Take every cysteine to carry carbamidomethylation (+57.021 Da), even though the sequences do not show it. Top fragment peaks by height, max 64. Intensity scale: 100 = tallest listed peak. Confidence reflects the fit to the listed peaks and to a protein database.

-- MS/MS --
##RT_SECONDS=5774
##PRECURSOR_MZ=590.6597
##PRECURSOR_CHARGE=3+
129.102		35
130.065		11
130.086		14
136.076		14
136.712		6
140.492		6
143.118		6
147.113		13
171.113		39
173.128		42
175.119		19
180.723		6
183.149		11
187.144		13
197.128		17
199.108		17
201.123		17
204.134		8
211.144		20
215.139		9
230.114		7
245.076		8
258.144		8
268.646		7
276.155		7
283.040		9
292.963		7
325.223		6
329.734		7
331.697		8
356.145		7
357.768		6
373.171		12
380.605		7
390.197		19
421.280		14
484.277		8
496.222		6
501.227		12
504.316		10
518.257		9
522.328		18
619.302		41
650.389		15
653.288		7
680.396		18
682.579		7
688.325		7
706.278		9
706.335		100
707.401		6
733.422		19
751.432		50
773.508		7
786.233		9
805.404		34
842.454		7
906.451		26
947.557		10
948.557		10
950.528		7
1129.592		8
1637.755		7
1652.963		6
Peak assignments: 147.113 y1, 276.155 y2, 390.197 y3, 518.257 y4, 619.302 y5, 706.335 y6, 805.404 y7, 906.451 y8, 199.108 b2, 522.328 b5, 680.396 b7, 751.432 b8, 129.102 y1-H2O, 130.086 y1-NH3, 258.144 y2-H2O, 373.171 y3-NH3, 501.227 y4-NH3, 688.325 y6-H2O, 1129.592 y11-H2O, 504.316 b5-H2O, 733.422 b8-H2O, 947.557 b10-H2O, 171.113 a2, 173.128 int(TV-CO), 183.149 int(PL-CO), 187.144 int(LT-CO), 197.128 int(LT-H2O), 201.123 int(TV), 211.144 int(PL), 215.139 int(LT), 230.114 int(TQ), 421.280 int(PPLL), 948.557 b10-H2O iso1
Candidate peptides:
  TPPLLTGALTVSTQNEK: 0.99
PTMs: none; Calculated mass: 1768.9571 Da; Share of listed intensity explained: 73%; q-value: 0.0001; Taxon: Sparus aurata; Precursor neutral mass: 1768.957 Da; Residues the ladder does not order: T1-P2, P3-L5, T6-G7

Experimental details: Sample organism: Sparus aurata. Experimental condition: material: liver; trial: overcrowding; time: 54 days. Digestion enzyme: trypsin. Data were collected on Q Exactive.